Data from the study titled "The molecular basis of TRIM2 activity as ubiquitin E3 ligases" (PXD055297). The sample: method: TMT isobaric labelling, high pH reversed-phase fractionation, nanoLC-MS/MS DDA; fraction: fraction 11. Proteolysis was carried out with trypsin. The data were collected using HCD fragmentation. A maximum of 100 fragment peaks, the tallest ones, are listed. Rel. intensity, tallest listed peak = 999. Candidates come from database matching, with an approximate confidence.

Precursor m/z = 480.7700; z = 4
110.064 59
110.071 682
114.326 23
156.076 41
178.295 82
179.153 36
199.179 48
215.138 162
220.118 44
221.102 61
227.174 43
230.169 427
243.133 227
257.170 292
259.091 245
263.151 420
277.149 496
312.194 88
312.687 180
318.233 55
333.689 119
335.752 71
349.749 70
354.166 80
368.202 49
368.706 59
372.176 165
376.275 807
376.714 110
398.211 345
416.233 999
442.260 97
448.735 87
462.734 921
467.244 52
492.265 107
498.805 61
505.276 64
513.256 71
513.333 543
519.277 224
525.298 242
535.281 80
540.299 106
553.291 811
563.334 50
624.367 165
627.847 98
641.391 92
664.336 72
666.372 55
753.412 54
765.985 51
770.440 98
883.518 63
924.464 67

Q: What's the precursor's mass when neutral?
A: 1919.051 Da; that is (m/z − 1.00728) times 4.

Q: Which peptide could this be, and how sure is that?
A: [TMT6plex]-ADHLEELLEQHK[TMT6plex]
Match confidence: 99%

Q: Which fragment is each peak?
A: 376.275 -> y_1+; 513.333 -> y_2+; 257.170 -> y_2++; 641.391 -> y_3+; 770.440 -> y_4+; 883.518 -> y_5+; 442.260 -> y_5++; 498.805 -> y_6++; 627.847 -> y_8++; 416.233 -> b_2+; 553.291 -> b_3+; 277.149 -> b_3++; 666.372 -> b_4+; 333.689 -> b_4++; 398.211 -> b_5++; 924.464 -> b_6+; 462.734 -> b_6++; 519.277 -> b_7++; 624.367 -> y_3-NH3+; 312.687 -> y_3-NH3++; 753.412 -> y_4-NH3+; 376.714 -> y_4-H2O++; 535.281 -> b_3-H2O+; 525.298 -> a_3+; 199.179 -> internal LL-CO; 215.138 -> internal LE-CO; 227.174 -> internal LL; 243.133 -> internal LE; 259.091 -> internal EE; 354.166 -> internal LEE-H2O; 372.176 -> internal LEE; 110.071 -> immonium H; 230.169 -> whole tag

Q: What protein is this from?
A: Centrosomal protein of 131 kDa (Cep131, Q62036, Mus musculus), residues 1042 to 1053.

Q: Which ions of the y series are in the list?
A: y1, y2, y3, y4, y5, y6 and y8.

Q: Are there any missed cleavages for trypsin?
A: The peptide contains none.